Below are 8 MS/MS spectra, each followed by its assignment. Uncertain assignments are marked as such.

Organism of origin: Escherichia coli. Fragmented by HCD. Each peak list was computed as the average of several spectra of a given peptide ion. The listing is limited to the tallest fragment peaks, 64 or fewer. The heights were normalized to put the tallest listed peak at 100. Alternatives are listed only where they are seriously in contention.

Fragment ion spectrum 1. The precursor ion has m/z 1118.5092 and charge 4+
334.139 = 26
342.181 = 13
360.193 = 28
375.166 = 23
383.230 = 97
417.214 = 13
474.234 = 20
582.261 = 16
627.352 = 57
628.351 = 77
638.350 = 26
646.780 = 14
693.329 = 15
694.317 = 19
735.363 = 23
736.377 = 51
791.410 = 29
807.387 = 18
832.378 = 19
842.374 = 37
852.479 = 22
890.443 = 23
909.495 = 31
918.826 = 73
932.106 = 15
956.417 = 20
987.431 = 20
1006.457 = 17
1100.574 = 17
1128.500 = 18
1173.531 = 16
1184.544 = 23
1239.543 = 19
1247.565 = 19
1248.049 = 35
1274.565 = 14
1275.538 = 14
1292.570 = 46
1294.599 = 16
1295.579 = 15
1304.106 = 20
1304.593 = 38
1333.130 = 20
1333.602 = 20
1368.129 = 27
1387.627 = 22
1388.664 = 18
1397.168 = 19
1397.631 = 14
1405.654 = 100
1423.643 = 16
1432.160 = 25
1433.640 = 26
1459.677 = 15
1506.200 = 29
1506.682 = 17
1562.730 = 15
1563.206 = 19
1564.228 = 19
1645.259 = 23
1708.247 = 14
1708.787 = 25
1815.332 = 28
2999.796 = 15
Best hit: LGWSQYHDTGFIPNN(deam)GPTHENQLGAGAFGGYQVNPYVGFEM
Confidence in the match: 0.70
Other contenders: LGWSQYHDTGFIPN(deam)NGPTHENQLGAGAFGGYQVNPYVGFEM, probability 0.10; LGWSQYHDTGFIPNNGPTHEN(deam)QLGAGAFGGYQVNPYVGFEM, probability 0.05
The fragments leave the site open.
Ions assigned under the best match:
334.139 = 26 GFE internal
342.181 = 13 QVN internal
360.193 = 28 PYV internal
375.166 = 23 NPY internal
383.230 = 97 n/a
417.214 = 13 PYVG internal
474.234 = 20 VNPY internal
582.261 = 16 y5
627.352 = 57 n/a
628.351 = 77 n/a
638.350 = 26 n/a
646.780 = 14 b11^2
693.329 = 15 PYVGFE internal
694.317 = 19 b12-18^2
735.363 = 23 n/a
736.377 = 51 n/a
791.410 = 29 n/a
807.387 = 18 n/a
832.378 = 19 b22^3
842.374 = 37 y7
852.479 = 22 n/a
890.443 = 23 n/a
909.495 = 31 n/a
918.826 = 73 n/a
932.106 = 15 n/a
956.417 = 20 y8
987.431 = 20 b8
1006.457 = 17 n/a
1100.574 = 17 n/a
1128.500 = 18 n/a
1173.531 = 16 n/a
1184.544 = 23 n/a
1239.543 = 19 b22-17^2
1247.565 = 19 n/a
1248.049 = 35 b22^2
1274.565 = 14 b11-18
1275.538 = 14 b11-17
1292.570 = 46 b11
1294.599 = 16 n/a
1295.579 = 15 b23-18^2
1304.106 = 20 n/a
1304.593 = 38 b23^2
1333.130 = 20 b24^2
1333.602 = 20 y25-17^2
1368.129 = 27 n/a
1387.627 = 22 b12-18
1388.664 = 18 n/a
1397.168 = 19 n/a
1397.631 = 14 n/a
1405.654 = 100 b12
1423.643 = 16 b27-18^2
1432.160 = 25 n/a
1433.640 = 26 n/a
1459.677 = 15 n/a
1506.200 = 29 b28^2
1506.682 = 17 b28^2 13C
1562.730 = 15 n/a
1563.206 = 19 b30^2
1564.228 = 19 n/a
1645.259 = 23 n/a
1708.247 = 14 n/a
1708.787 = 25 b32^2
1815.332 = 28 b34^2
2999.796 = 15 n/a

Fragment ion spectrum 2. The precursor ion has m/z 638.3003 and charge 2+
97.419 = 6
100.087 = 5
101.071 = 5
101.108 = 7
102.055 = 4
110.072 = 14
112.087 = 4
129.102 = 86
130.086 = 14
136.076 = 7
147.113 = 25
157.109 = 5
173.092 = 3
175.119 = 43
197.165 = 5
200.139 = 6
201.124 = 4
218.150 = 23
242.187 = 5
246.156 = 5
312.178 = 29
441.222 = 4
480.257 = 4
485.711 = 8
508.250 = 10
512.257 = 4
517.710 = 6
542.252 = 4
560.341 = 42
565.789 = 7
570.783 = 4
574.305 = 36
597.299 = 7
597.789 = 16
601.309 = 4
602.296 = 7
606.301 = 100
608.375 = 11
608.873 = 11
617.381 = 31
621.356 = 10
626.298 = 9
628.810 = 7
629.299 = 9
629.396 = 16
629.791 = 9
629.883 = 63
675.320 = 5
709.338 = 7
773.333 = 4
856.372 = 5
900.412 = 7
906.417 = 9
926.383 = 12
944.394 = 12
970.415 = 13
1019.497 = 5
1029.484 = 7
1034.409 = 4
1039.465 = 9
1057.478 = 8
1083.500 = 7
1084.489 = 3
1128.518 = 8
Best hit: KLNM(ox)M(ox)NAEHR
Confidence in the match: 0.99
Chemical formula: C50H86N18O17S2
Protein's organism: Escherichia coli
Stretches of unproven order: K1-L2, N3-M4
Ions assigned:
97.419 = 6 n/a
100.087 = 5 n/a
101.071 = 5 n/a
101.108 = 7 a1
102.055 = 4 immonium E
110.072 = 14 immonium H
112.087 = 4 immonium R-17
129.102 = 86 n/a
130.086 = 14 n/a
136.076 = 7 n/a
147.113 = 25 n/a
157.109 = 5 y1-18
173.092 = 3 n/a
175.119 = 43 y1
197.165 = 5 n/a
200.139 = 6 n/a
201.124 = 4 n/a
218.150 = 23 n/a
242.187 = 5 b2
246.156 = 5 n/a
312.178 = 29 y2
441.222 = 4 y3
480.257 = 4 n/a
485.711 = 8 y8-64^2
508.250 = 10 n/a
512.257 = 4 y4
517.710 = 6 y8^2
542.252 = 4 n/a
560.341 = 42 n/a
565.789 = 7 n/a
570.783 = 4 n/a
574.305 = 36 n/a
597.299 = 7 n/a
597.789 = 16 n/a
601.309 = 4 n/a
602.296 = 7 n/a
606.301 = 100 prec-64^2
608.375 = 11 n/a
608.873 = 11 n/a
617.381 = 31 n/a
621.356 = 10 n/a
626.298 = 9 y5
628.810 = 7 n/a
629.299 = 9 prec-18^2
629.396 = 16 n/a
629.791 = 9 prec-17^2
629.883 = 63 n/a
675.320 = 5 n/a
709.338 = 7 y6-64
773.333 = 4 y6
856.372 = 5 y7-64
900.412 = 7 b8-64
906.417 = 9 n/a
926.383 = 12 n/a
944.394 = 12 n/a
970.415 = 13 y8-64
1019.497 = 5 n/a
1029.484 = 7 n/a
1034.409 = 4 y8
1039.465 = 9 n/a
1057.478 = 8 n/a
1083.500 = 7 y9-64
1084.489 = 3 y9-64 13C
1128.518 = 8 n/a

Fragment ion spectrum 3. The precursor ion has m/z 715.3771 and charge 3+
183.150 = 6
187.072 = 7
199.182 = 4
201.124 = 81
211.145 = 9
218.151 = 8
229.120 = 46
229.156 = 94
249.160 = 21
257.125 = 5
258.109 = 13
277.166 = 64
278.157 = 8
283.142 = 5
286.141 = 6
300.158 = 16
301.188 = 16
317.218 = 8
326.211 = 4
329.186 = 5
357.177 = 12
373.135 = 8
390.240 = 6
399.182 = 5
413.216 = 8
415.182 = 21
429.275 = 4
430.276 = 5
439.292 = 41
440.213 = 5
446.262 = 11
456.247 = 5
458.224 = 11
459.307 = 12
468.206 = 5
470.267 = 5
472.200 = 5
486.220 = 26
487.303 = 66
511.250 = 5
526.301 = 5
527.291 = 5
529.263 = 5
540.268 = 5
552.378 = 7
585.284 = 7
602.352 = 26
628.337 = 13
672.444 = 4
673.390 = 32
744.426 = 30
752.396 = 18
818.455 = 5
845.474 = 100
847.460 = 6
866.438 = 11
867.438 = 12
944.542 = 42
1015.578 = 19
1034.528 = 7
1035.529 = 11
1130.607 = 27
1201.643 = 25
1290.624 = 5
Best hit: LERYNGLPSMEILGQAAPGK
Confidence in the match: 0.60
Ions assigned:
183.150 = 6 n/a
187.072 = 7 n/a
199.182 = 4 n/a
201.124 = 81 n/a
211.145 = 9 n/a
218.151 = 8 n/a
229.120 = 46 n/a
229.156 = 94 n/a
249.160 = 21 n/a
257.125 = 5 n/a
258.109 = 13 n/a
277.166 = 64 n/a
278.157 = 8 n/a
283.142 = 5 n/a
286.141 = 6 n/a
300.158 = 16 n/a
301.188 = 16 y3
317.218 = 8 n/a
326.211 = 4 n/a
329.186 = 5 n/a
357.177 = 12 n/a
373.135 = 8 n/a
390.240 = 6 n/a
399.182 = 5 n/a
413.216 = 8 n/a
415.182 = 21 n/a
429.275 = 4 n/a
430.276 = 5 n/a
439.292 = 41 n/a
440.213 = 5 n/a
446.262 = 11 n/a
456.247 = 5 n/a
458.224 = 11 n/a
459.307 = 12 n/a
468.206 = 5 n/a
470.267 = 5 n/a
472.200 = 5 n/a
486.220 = 26 n/a
487.303 = 66 n/a
511.250 = 5 n/a
526.301 = 5 n/a
527.291 = 5 n/a
529.263 = 5 n/a
540.268 = 5 n/a
552.378 = 7 n/a
585.284 = 7 n/a
602.352 = 26 n/a
628.337 = 13 y7
672.444 = 4 n/a
673.390 = 32 n/a
744.426 = 30 n/a
752.396 = 18 n/a
818.455 = 5 n/a
845.474 = 100 n/a
847.460 = 6 n/a
866.438 = 11 n/a
867.438 = 12 n/a
944.542 = 42 n/a
1015.578 = 19 n/a
1034.528 = 7 n/a
1035.529 = 11 n/a
1130.607 = 27 n/a
1201.643 = 25 y12
1290.624 = 5 b11

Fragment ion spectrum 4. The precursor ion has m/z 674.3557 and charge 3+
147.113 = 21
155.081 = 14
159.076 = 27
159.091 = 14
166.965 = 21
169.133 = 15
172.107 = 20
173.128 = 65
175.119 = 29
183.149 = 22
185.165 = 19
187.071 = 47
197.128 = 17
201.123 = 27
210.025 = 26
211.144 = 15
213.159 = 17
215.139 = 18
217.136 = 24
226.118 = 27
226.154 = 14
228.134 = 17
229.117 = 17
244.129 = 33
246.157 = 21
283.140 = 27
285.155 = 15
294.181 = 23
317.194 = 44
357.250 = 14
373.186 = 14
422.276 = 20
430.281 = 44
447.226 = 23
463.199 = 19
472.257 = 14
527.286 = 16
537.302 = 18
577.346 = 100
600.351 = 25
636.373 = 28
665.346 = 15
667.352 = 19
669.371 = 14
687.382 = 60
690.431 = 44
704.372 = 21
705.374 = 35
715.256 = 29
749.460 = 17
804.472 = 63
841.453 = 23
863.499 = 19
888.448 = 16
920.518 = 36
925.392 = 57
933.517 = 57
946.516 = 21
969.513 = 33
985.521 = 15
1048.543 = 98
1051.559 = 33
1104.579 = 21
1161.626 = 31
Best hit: KPQFVSPGQ(deam)MGNIVDKFK
Confidence in the match: 0.55
Other contenders: KPQFVSPGQMGN(deam)IVDKFK, probability 0.45
The fragments leave the site open.
Protein's organism: Escherichia coli
Ions assigned under the best match:
147.113 = 21 y1
155.081 = 14 n/a
159.076 = 27 n/a
159.091 = 14 n/a
166.965 = 21 n/a
169.133 = 15 n/a
172.107 = 20 n/a
173.128 = 65 n/a
175.119 = 29 n/a
183.149 = 22 n/a
185.165 = 19 n/a
187.071 = 47 n/a
197.128 = 17 n/a
201.123 = 27 n/a
210.025 = 26 n/a
211.144 = 15 n/a
213.159 = 17 n/a
215.139 = 18 n/a
217.136 = 24 n/a
226.118 = 27 n/a
226.154 = 14 b2
228.134 = 17 n/a
229.117 = 17 n/a
244.129 = 33 n/a
246.157 = 21 n/a
283.140 = 27 n/a
285.155 = 15 n/a
294.181 = 23 y2
317.194 = 44 n/a
357.250 = 14 n/a
373.186 = 14 n/a
422.276 = 20 y3
430.281 = 44 n/a
447.226 = 23 n/a
463.199 = 19 n/a
472.257 = 14 n/a
527.286 = 16 n/a
537.302 = 18 y4
577.346 = 100 n/a
600.351 = 25 b5
636.373 = 28 y5
665.346 = 15 n/a
667.352 = 19 n/a
669.371 = 14 b6-18
687.382 = 60 b6
690.431 = 44 n/a
704.372 = 21 n/a
705.374 = 35 n/a
715.256 = 29 n/a
749.460 = 17 y6
804.472 = 63 n/a
841.453 = 23 b8
863.499 = 19 y7
888.448 = 16 n/a
920.518 = 36 y8
925.392 = 57 n/a
933.517 = 57 n/a
946.516 = 21 n/a
969.513 = 33 n/a
985.521 = 15 n/a
1048.543 = 98 n/a
1051.559 = 33 y9
1104.579 = 21 n/a
1161.626 = 31 n/a

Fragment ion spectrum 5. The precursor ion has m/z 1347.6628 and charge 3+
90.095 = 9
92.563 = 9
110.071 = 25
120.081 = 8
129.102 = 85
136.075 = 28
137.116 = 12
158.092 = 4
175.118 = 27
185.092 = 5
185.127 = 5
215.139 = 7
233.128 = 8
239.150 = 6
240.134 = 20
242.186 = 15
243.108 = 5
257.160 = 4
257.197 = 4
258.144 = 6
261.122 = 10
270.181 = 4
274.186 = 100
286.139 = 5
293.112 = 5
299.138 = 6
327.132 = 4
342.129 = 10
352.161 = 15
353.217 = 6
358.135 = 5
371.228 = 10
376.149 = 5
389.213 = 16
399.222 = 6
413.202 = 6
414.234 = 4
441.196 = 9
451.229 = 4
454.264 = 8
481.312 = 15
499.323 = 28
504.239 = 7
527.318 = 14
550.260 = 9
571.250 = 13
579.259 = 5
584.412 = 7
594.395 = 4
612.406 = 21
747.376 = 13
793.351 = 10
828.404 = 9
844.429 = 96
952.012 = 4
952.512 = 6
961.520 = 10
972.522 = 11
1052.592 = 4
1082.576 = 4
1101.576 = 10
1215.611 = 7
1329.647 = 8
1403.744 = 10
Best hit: LKKEIPDEVHVDPYLCTYYYEINN(deam)QKPPFNDVR
Confidence in the match: 0.80
Other contenders: LKKEIPDEVHVDPYLCTYYYEIN(deam)NQKPPFNDVR, probability 0.05
The fragments leave the site open.
Protein's organism: Escherichia coli
Ions assigned under the best match:
90.095 = 9 n/a
92.563 = 9 n/a
110.071 = 25 immonium H
120.081 = 8 immonium F
129.102 = 85 n/a
136.075 = 28 immonium Y
137.116 = 12 n/a
158.092 = 4 y1-17
175.118 = 27 y1
185.092 = 5 n/a
185.127 = 5 n/a
215.139 = 7 n/a
233.128 = 8 PY-28 internal
239.150 = 6 n/a
240.134 = 20 KE-18 internal
242.186 = 15 b2
243.108 = 5 n/a
257.160 = 4 y2-17
257.197 = 4 KK internal
258.144 = 6 KE internal
261.122 = 10 PY internal
270.181 = 4 n/a
274.186 = 100 y2
286.139 = 5 n/a
293.112 = 5 YE internal
299.138 = 6 YY-28 internal
327.132 = 4 YY internal
342.129 = 10 PDE internal
352.161 = 15 HVD internal
353.217 = 6 KEI-18 internal
358.135 = 5 NN(deam)Q internal
371.228 = 10 KEI internal
376.149 = 5 DPY internal
389.213 = 16 y3
399.222 = 6 n/a
413.202 = 6 n/a
414.234 = 4 n/a
441.196 = 9 PDEV internal
451.229 = 4 VHVD internal
454.264 = 8 n/a
481.312 = 15 b4-18
499.323 = 28 b4
504.239 = 7 n/a
527.318 = 14 n/a
550.260 = 9 n/a
571.250 = 13 PPFND internal
579.259 = 5 n/a
584.412 = 7 a5
594.395 = 4 b5-18
612.406 = 21 b5
747.376 = 13 y6
793.351 = 10 n/a
828.404 = 9 n/a
844.429 = 96 y7
952.012 = 4 n/a
952.512 = 6 n/a
961.520 = 10 n/a
972.522 = 11 y8
1052.592 = 4 b9
1082.576 = 4 y9-18
1101.576 = 10 n/a
1215.611 = 7 y10
1329.647 = 8 y11
1403.744 = 10 b12

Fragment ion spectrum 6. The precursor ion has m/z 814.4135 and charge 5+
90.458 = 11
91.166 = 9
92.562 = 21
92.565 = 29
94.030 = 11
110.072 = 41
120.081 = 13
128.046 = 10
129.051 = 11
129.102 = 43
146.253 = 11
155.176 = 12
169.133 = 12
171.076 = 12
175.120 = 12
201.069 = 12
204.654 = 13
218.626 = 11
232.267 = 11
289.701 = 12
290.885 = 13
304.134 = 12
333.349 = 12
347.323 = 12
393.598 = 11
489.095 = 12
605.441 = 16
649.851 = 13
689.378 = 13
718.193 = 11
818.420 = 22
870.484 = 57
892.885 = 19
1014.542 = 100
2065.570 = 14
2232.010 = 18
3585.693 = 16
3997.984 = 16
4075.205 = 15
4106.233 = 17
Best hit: KIIVAC(cam)GGAVATSTMAAEEIKELCQN(deam)HNIPVELIQC(cam)R
Confidence in the match: 0.30
Other contenders: KIIVAC(cam)GGAVATSTMAAEEIKELCQNHN(deam)IPVELIQC(cam)R, probability 0.25
The fragments leave the site open.
Ions assigned under the best match:
90.458 = 11 n/a
91.166 = 9 n/a
92.562 = 21 n/a
92.565 = 29 n/a
94.030 = 11 n/a
110.072 = 41 immonium H
120.081 = 13 n/a
128.046 = 10 n/a
129.051 = 11 n/a
129.102 = 43 n/a
146.253 = 11 n/a
155.176 = 12 n/a
169.133 = 12 b3-18^2
171.076 = 12 n/a
175.120 = 12 y1
201.069 = 12 n/a
204.654 = 13 n/a
218.626 = 11 n/a
232.267 = 11 n/a
289.701 = 12 n/a
290.885 = 13 n/a
304.134 = 12 TMA internal
333.349 = 12 n/a
347.323 = 12 n/a
393.598 = 11 n/a
489.095 = 12 n/a
605.441 = 16 n/a
649.851 = 13 n/a
689.378 = 13 y5
718.193 = 11 n/a
818.420 = 22 y6
870.484 = 57 b9
892.885 = 19 n/a
1014.542 = 100 y8
2065.570 = 14 n/a
2232.010 = 18 n/a
3585.693 = 16 n/a
3997.984 = 16 n/a
4075.205 = 15 n/a
4106.233 = 17 n/a

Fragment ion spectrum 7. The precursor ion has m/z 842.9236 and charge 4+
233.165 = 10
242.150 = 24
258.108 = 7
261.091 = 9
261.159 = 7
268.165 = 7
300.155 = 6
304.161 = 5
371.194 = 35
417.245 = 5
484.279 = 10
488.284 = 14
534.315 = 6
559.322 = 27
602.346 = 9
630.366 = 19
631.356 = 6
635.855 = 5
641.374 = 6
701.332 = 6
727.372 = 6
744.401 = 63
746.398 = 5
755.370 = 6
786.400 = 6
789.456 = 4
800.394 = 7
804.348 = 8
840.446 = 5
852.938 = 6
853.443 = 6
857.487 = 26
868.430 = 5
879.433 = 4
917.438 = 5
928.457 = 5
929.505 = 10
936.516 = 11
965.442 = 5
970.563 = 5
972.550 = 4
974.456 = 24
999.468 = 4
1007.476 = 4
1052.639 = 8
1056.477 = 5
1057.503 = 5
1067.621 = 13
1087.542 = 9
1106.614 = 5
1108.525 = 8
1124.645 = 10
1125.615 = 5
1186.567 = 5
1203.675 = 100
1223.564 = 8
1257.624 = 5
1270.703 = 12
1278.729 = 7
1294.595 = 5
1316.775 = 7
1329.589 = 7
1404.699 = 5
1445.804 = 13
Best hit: LGEAMQAVQFGN(deam)PAERNDIAMGPLINAAALER
Confidence in the match: 0.55
Other contenders: LGEAMQAVQFGNPAERN(deam)DIAMGPLINAAALER, probability 0.45
The fragments leave the site open.
Protein's organism: Escherichia coli
Ions assigned under the best match:
233.165 = 10 n/a
242.150 = 24 n/a
258.108 = 7 GEA internal
261.091 = 9 n/a
261.159 = 7 n/a
268.165 = 7 GPL internal
300.155 = 6 b3
304.161 = 5 y2
371.194 = 35 b4
417.245 = 5 y3
484.279 = 10 n/a
488.284 = 14 y4
534.315 = 6 y10^2
559.322 = 27 y5
602.346 = 9 n/a
630.366 = 19 n/a
631.356 = 6 n/a
635.855 = 5 n/a
641.374 = 6 n/a
701.332 = 6 b7
727.372 = 6 y7-17
744.401 = 63 y7
746.398 = 5 n/a
755.370 = 6 n/a
786.400 = 6 n/a
789.456 = 4 n/a
800.394 = 7 b8
804.348 = 8 n/a
840.446 = 5 n/a
852.938 = 6 n/a
853.443 = 6 n/a
857.487 = 26 y8
868.430 = 5 n/a
879.433 = 4 n/a
917.438 = 5 n/a
928.457 = 5 b9
929.505 = 10 n/a
936.516 = 11 n/a
965.442 = 5 b18^2
970.563 = 5 y9
972.550 = 4 n/a
974.456 = 24 n/a
999.468 = 4 n/a
1007.476 = 4 n/a
1052.639 = 8 n/a
1056.477 = 5 n/a
1057.503 = 5 b20^2
1067.621 = 13 y10
1087.542 = 9 n/a
1106.614 = 5 n/a
1108.525 = 8 n/a
1124.645 = 10 y11
1125.615 = 5 n/a
1186.567 = 5 n/a
1203.675 = 100 n/a
1223.564 = 8 n/a
1257.624 = 5 n/a
1270.703 = 12 n/a
1278.729 = 7 n/a
1294.595 = 5 n/a
1316.775 = 7 n/a
1329.589 = 7 n/a
1404.699 = 5 n/a
1445.804 = 13 n/a

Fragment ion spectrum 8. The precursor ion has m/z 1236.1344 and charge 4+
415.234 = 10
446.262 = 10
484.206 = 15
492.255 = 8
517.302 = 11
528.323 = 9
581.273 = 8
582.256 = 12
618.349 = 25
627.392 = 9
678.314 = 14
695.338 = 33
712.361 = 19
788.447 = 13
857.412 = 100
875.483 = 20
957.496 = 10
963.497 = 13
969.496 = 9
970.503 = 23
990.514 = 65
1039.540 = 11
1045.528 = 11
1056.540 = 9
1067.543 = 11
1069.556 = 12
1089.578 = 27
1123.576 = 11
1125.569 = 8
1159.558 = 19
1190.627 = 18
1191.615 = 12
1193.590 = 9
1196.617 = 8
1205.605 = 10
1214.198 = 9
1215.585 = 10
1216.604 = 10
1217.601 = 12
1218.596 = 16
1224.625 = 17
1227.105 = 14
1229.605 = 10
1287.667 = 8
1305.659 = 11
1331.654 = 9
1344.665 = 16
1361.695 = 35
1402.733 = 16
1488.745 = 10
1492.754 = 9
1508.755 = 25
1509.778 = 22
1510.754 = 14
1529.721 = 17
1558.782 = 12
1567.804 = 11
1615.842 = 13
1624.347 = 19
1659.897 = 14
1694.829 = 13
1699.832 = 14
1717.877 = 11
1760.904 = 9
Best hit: LDPVTLEVTQAIHN(deam)DLKPFGATINNTTQTLWFGNTVN(deam)SAVTAIDAK
Confidence in the match: 0.70
Other contenders: LDPVTLEVTQAIHNDLKPFGATIN(deam)NTTQTLWFGNTVN(deam)SAVTAIDAK, probability 0.10; LDPVTLEVTQAIHNDLKPFGATINN(deam)TTQTLWFGNTVN(deam)SAVTAIDAK, probability 0.10
The fragments leave the site open.
Protein's organism: Escherichia coli
Ions assigned under the best match:
415.234 = 10 n/a
446.262 = 10 y4
484.206 = 15 n/a
492.255 = 8 n/a
517.302 = 11 y5
528.323 = 9 n/a
581.273 = 8 n/a
582.256 = 12 n/a
618.349 = 25 y6
627.392 = 9 n/a
678.314 = 14 n/a
695.338 = 33 n/a
712.361 = 19 n/a
788.447 = 13 y8
857.412 = 100 n/a
875.483 = 20 y9
957.496 = 10 n/a
963.497 = 13 n/a
969.496 = 9 n/a
970.503 = 23 n/a
990.514 = 65 y10
1039.540 = 11 n/a
1045.528 = 11 b29^3
1056.540 = 9 n/a
1067.543 = 11 n/a
1069.556 = 12 y20^2
1089.578 = 27 y11
1123.576 = 11 n/a
1125.569 = 8 n/a
1159.558 = 19 n/a
1190.627 = 18 y12
1191.615 = 12 y12 13C
1193.590 = 9 n/a
1196.617 = 8 n/a
1205.605 = 10 n/a
1214.198 = 9 n/a
1215.585 = 10 n/a
1216.604 = 10 n/a
1217.601 = 12 n/a
1218.596 = 16 n/a
1224.625 = 17 n/a
1227.105 = 14 n/a
1229.605 = 10 n/a
1287.667 = 8 y13-17
1305.659 = 11 n/a
1331.654 = 9 n/a
1344.665 = 16 y14-17
1361.695 = 35 y14
1402.733 = 16 b26^2
1488.745 = 10 n/a
1492.754 = 9 n/a
1508.755 = 25 y15
1509.778 = 22 y15 13C
1510.754 = 14 n/a
1529.721 = 17 n/a
1558.782 = 12 b29-18^2
1567.804 = 11 b29^2
1615.842 = 13 b30-17^2
1624.347 = 19 b30^2
1659.897 = 14 n/a
1694.829 = 13 y16
1699.832 = 14 n/a
1717.877 = 11 n/a
1760.904 = 9 b16